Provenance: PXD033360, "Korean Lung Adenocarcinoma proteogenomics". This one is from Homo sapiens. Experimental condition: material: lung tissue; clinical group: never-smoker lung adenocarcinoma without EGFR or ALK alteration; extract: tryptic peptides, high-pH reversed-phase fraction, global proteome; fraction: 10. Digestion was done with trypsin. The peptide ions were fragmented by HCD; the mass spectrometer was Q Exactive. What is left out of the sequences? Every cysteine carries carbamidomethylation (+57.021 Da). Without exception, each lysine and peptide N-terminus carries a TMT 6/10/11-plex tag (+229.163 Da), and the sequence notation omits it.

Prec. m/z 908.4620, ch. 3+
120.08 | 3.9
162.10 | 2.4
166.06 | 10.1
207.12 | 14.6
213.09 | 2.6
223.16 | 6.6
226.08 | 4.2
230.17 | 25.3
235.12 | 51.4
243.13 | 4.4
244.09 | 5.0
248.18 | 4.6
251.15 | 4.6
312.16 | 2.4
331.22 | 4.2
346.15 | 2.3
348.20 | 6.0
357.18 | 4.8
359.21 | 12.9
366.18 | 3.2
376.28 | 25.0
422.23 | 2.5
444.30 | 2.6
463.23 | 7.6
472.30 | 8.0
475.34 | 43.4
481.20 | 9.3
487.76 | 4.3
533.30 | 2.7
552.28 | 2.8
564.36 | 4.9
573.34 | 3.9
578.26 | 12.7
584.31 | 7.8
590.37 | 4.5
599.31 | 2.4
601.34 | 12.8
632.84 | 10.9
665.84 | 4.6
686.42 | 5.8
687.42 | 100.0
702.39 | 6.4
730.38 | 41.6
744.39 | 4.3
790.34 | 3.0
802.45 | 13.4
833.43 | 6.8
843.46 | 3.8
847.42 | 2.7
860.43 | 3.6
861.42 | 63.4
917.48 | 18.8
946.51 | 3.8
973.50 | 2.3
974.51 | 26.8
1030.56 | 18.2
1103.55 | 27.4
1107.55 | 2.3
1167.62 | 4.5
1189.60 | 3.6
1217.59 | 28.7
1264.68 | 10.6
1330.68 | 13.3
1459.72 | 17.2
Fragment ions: 376.28 -> y1, 475.34 -> y2, 590.37 -> y3, 687.42 -> y4, 802.45 -> y5, 917.48 -> y6, 1030.56 -> y7, 1167.62 -> y8, 584.31 -> y8^2, 1264.68 -> y9, 632.84 -> y9^2, 359.21 -> b1, 472.30 -> b2, 601.34 -> b3, 730.38 -> b4, 861.42 -> b5, 974.51 -> b6, 1103.55 -> b7, 1217.59 -> b8, 1330.68 -> b9, 1459.72 -> b10, 847.42 -> b12^2, 331.22 -> a1, 444.30 -> a2, 573.34 -> a3, 702.39 -> a4, 833.43 -> a5, 946.51 -> a6, 1189.60 -> a8, 207.12 -> int(PH-28), 213.09 -> int(DP), 223.16 -> int(HI-28), 226.08 -> int(EN-18), 235.12 -> int(PH), 243.13 -> int(LE), 244.09 -> int(EN), 251.15 -> int(HI), 312.16 -> int(PDV), 348.20 -> int(PHI), 357.18 -> int(IEN), 366.18 -> int(HID), 463.23 -> int(PHID), 481.20 -> int(HIDD), 578.26 -> int(PHIDD), 230.17 -> tag ion
Candidate: ELEEMIENLEPHIDDPDVK (prob. 99%)
Monoisotopic mass: 2722.3777 Da; Backbone bonds with an ion: 18 of 18; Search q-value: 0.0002; Species: Homo sapiens